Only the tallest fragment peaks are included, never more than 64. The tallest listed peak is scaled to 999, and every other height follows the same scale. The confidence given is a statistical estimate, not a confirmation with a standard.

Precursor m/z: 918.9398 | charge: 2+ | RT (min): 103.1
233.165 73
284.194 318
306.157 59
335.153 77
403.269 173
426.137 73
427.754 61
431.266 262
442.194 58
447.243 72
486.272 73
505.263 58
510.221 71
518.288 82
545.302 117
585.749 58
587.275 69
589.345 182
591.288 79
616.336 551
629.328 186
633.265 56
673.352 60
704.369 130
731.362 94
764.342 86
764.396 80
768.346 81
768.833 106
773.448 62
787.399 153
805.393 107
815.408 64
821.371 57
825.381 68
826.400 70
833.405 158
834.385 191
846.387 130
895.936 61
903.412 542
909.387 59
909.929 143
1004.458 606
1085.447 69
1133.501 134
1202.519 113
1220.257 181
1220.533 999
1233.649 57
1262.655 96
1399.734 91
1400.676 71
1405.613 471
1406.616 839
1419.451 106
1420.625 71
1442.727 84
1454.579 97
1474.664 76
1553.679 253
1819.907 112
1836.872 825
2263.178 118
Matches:
  GILFWSETGDDAQIER, probability 99%
Mods: none | Elemental formula: C81H121N21O28 | Calculated monoisotopic mass: 1835.8690 Da | Error: -2.1 ppm | Bond coverage: 11 of 15 | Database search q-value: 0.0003 | Protein match: Low-density lipoprotein receptor-related protein 2-like isoform X2 (LOC113072713, A0A6P6MYQ4) | Location: 678-693 | Precursor neutral mass: 1835.865 Da | Order taken from the database: G1-L3, I14-R16
Annotated peaks:
  1220.53 y11
  1406.62 y12
  1836.87 parent
  1004.46 y9
  616.34 y5
  903.41 y8
  284.19 b3
  431.27 b4
  1553.68 y13
  403.27 a4
  833.41 b7
  909.93 parent-H2O++
  1133.50 y10
  704.37 b6
  846.39 y7
  545.30 y4
  1202.52 y11-H2O
  768.83 y13-NH3++
  731.36 y6
  768.35 y13-H2O++
  1420.63 b13
  825.38 y14-NH3++
  815.41 b7-H2O

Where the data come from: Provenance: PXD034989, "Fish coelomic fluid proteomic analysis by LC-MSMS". Proteins were proteolysed with trypsin. Spectrometer: timsTOF Pro.